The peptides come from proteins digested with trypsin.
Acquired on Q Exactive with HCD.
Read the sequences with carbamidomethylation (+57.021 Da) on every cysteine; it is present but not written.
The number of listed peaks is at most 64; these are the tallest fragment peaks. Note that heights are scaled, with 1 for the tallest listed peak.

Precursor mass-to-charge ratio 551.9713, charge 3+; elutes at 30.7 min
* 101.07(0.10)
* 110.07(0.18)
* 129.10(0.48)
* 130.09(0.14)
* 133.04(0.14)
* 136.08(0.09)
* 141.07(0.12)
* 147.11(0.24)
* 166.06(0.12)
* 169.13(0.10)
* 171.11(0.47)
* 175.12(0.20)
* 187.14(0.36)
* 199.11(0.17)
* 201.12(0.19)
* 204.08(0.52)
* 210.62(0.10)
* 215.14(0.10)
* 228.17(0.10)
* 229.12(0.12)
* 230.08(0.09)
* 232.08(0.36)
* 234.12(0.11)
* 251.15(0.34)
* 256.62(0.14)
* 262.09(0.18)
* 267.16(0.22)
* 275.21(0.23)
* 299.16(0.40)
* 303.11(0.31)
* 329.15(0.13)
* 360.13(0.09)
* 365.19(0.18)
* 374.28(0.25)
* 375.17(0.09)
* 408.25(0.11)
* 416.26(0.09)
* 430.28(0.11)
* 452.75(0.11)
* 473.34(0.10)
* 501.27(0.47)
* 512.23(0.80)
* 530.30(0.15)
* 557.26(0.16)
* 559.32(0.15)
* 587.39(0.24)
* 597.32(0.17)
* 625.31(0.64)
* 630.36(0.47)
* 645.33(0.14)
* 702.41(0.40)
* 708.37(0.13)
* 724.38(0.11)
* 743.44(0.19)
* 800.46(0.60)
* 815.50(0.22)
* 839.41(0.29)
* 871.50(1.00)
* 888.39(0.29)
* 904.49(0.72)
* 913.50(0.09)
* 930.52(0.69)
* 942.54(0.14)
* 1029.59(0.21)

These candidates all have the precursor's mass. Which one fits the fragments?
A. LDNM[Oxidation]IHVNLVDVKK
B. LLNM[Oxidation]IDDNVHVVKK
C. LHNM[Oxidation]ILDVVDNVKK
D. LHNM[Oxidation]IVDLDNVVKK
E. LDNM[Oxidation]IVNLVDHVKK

(D)

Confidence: 99%
Labelled peaks: 110.07 is imm(H), 129.10 is y1-H2O, 130.09 is y1-NH3, 147.11 is y1, 251.15 is b2, 256.62 is b4^2+, 275.21 is y2, 329.15 is DNV internal, 365.19 is b3, 374.28 is y3, 375.17 is NM[Oxidation]I internal, 408.25 is y7^2+, 473.34 is y4, 512.23 is b4, 587.39 is y5, 597.32 is a5, 625.31 is b5, 702.41 is y6, 724.38 is b6, 815.50 is y7, 839.41 is b7, 913.50 is y8-NH3, 930.52 is y8, 1029.59 is y9